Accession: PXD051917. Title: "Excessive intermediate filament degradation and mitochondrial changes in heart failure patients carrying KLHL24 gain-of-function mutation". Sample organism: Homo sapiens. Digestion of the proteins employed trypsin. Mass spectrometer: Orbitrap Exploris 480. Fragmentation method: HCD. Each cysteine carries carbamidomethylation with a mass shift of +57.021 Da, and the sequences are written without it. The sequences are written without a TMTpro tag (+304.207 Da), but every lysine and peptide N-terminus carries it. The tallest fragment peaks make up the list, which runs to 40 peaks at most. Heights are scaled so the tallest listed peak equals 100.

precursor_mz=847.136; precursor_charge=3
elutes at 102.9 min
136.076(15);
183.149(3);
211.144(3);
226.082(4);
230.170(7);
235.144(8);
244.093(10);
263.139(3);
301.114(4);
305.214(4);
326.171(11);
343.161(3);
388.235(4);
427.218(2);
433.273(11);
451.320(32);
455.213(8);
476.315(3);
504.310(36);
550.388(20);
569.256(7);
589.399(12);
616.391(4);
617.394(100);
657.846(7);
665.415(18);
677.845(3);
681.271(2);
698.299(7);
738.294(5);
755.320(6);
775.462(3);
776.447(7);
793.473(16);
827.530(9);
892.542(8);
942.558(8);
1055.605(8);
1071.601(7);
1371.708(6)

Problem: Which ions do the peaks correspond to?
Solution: 136.076 is imm Y; 183.149 is int IP-28; 211.144 is int IP; 226.082 is int EN-18; 235.144 is int YV-28; 244.093 is int EN; 263.139 is int YV; 301.114 is int NEG; 305.214 is intact tag; 326.171 is int PLD; 343.161 is int VQD; 388.235 is y4-18^2; 433.273 is b1; 451.320 is y1; 455.213 is int PLDE; 476.315 is a2; 504.310 is b2; 550.388 is y2; 569.256 is int PLDEN; 589.399 is a3; 617.394 is b3; 665.415 is y3; 698.299 is int PLDENE; 775.462 is y4-18; 776.447 is y4-17; 793.473 is y4; 827.530 is b5; 892.542 is y5; 942.558 is b6; 1055.605 is y6; 1071.601 is b7; 1371.708 is b10

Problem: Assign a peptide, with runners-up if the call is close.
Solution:
#1 QAIPLDENEGIYVQDVK - 0.99

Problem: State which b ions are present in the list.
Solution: b1, b2, b3, b5, b6, b7 and b10.